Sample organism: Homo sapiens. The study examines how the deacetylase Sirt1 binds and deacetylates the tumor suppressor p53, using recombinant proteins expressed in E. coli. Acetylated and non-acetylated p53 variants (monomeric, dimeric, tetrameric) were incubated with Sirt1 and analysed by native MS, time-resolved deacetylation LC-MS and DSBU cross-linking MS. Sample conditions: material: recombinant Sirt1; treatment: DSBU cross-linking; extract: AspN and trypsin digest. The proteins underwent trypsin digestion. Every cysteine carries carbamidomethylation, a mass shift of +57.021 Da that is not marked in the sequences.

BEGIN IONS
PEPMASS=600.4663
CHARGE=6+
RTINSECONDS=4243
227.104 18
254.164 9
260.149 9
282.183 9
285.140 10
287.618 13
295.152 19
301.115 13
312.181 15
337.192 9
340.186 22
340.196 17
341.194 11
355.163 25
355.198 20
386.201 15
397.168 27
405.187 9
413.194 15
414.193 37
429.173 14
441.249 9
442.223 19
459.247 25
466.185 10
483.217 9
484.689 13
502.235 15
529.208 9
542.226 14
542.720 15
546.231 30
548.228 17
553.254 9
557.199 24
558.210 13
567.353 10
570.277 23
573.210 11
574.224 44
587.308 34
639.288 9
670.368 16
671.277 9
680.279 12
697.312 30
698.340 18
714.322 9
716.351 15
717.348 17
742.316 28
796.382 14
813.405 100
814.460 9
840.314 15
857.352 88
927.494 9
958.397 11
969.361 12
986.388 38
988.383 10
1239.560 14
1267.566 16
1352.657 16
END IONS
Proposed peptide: CPRCPADEPLAIMKPEIVFFGENLPEQFHR
Match confidence: 90%
Precursor error: +4.8 ppm; Explained intensity: 79%; Cleavages seen: 13 of 29; Protein: NAD-dependent protein deacetylase sirtuin-1 (SIRT1, Q96EB6); Protein's organism: Homo sapiens
Fragment ions: 813.41: y(6)+; 857.35: b(7)+; 574.22: b(4)+; 986.39: b(8)+; 414.19: b(3)+; 587.31: y(4)+; 546.23: a(4)+; 697.31: internal PRCPAD; 742.32: b(6)+; 397.17: b(3)-NH3+; 459.25: y(3)+; 355.16: internal PEQ; 557.20: b(4)-NH3+; 570.28: y(4)-NH3+; 340.19: internal EPL; 355.20: internal KPE; 442.22: y(3)-NH3+; 295.15: y(2)-NH3+; 698.34: y(5)-H2O+; 227.10: internal EP; 1267.57: b(11)+; 386.20: a(3)+; 413.19: internal QFH; 502.24: internal PEQF; 716.35: y(5)+; 840.31: b(7)-NH3+; 312.18: y(2)+; 542.23: b(9)++; 429.17: b(7)++; 1239.56: a(11)+; 796.38: y(6)-NH3+; 301.12: internal GEN; 287.62: b(4)++; 484.69: b(8)-H2O++; 969.36: b(8)-NH3+; 958.40: a(8)+; 714.32: a(6)+; 337.19: internal KPE-H2O; 639.29: internal PEQFH; 671.28: b(5)+; 282.18: internal PLA; 254.16: internal PR